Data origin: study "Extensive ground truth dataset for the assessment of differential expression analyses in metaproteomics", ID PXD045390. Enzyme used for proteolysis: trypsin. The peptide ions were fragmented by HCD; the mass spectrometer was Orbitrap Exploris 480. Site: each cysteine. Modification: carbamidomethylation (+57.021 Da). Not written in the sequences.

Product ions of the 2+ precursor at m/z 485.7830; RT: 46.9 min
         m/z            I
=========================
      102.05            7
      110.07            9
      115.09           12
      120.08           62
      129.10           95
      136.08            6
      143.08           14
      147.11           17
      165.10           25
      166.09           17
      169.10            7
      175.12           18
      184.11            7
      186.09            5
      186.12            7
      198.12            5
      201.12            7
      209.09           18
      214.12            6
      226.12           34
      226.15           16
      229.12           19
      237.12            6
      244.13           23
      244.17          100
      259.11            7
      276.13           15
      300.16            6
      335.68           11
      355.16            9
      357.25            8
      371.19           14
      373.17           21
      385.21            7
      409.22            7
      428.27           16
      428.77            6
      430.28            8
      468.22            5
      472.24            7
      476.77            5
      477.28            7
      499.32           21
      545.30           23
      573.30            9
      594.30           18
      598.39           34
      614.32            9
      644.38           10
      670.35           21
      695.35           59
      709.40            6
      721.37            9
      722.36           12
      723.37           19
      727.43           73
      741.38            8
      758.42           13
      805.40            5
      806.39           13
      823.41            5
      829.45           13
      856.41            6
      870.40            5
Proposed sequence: DKEVAALPK, 0.99
Modifications: none
Mass error: +2.0 ppm
Bonds covered: 7 of 8
Peptide ends: one end was not made by the enzyme
Stretches of unproven order: none
Matched peaks: immonium E = 102.05; y1-H2O = 129.10; y1 = 147.11; b2-H2O = 226.12; y2-H2O = 226.15; b2 = 244.13; y2 = 244.17; internal-EVA = 300.16; b3-H2O = 355.16; y3 = 357.25; internal-EVAA = 371.19; b3 = 373.17; y8^2 = 428.27; b4 = 472.24; precursor-H2O^2 = 476.77; y5 = 499.32; y6 = 598.39; b6 = 614.32; b7-H2O = 709.40; y7 = 727.43